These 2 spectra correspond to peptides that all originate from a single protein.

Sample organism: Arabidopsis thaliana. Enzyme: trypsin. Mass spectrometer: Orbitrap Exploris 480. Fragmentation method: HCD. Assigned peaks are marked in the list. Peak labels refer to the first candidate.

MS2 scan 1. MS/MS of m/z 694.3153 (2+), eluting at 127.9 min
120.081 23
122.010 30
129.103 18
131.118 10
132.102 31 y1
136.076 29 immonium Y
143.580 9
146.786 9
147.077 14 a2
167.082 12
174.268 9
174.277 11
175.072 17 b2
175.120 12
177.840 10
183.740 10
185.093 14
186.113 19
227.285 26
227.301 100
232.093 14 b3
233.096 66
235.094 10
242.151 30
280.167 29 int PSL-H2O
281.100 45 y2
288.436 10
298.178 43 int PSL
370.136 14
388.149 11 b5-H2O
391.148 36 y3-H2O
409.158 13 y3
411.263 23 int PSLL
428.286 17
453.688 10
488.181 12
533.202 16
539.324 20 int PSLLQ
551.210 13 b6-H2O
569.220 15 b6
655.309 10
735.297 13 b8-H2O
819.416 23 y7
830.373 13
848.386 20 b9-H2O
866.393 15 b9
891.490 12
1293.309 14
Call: SSGSSYPSLLQC(+45.99)L
ID confidence: 99%

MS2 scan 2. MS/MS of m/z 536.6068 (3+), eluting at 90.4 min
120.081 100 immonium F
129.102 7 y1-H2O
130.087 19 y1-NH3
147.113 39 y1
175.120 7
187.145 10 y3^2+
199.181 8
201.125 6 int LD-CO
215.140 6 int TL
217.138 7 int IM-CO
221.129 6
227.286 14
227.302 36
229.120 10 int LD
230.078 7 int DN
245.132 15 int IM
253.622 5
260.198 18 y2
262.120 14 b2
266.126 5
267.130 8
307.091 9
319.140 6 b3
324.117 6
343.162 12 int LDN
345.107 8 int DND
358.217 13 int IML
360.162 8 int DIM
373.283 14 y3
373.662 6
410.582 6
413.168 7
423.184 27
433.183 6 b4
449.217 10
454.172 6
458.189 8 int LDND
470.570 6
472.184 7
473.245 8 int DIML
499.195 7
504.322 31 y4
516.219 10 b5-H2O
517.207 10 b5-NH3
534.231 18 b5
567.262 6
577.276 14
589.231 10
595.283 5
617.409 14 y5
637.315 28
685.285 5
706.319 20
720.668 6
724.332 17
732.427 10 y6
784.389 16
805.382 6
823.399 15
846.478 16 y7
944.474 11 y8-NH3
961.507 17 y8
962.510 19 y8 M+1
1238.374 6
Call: FNGNTLDNDIMLIK
ID confidence: 99%

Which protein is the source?
Trypsin (P00761, Sus scrofa).

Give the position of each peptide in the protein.
FNGNTLDNDIMLIK (84-97), SSGSSYPSLLQCL (134-146).

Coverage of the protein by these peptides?
Covered: 27 of 231 residues = 12%.